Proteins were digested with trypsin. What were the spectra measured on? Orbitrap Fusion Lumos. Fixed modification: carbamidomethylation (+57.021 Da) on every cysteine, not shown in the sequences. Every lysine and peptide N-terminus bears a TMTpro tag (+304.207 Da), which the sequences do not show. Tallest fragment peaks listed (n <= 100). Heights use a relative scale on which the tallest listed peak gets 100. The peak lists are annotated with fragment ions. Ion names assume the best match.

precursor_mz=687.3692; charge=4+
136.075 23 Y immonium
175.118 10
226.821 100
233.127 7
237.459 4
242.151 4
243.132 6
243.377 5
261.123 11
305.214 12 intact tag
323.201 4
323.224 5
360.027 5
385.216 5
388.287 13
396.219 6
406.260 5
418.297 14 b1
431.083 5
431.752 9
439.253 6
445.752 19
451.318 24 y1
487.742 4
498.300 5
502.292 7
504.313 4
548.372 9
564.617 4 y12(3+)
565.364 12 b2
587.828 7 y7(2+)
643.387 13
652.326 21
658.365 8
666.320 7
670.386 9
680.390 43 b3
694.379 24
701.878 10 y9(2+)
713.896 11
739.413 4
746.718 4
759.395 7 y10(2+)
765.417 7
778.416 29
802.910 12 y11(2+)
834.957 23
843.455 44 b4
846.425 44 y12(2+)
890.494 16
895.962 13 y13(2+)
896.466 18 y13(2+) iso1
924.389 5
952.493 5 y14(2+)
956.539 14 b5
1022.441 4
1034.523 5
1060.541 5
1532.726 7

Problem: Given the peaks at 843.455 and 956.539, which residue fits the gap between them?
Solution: Taking the difference yields 113.084, in agreement with leucine or isoleucine (L/I), residue mass 113.084.

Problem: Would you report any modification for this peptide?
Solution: None.

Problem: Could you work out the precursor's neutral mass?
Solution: 2745.448 Da, from (m/z − 1.00728) × 4.

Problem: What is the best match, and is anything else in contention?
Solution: IFDYLVSSDVEHRDVTDK
Confidence: 99%

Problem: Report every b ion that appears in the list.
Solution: b1, b2, b3, b4 and b5.

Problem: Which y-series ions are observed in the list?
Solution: y1, y7, y9, y10, y11, y12, y13 and y14.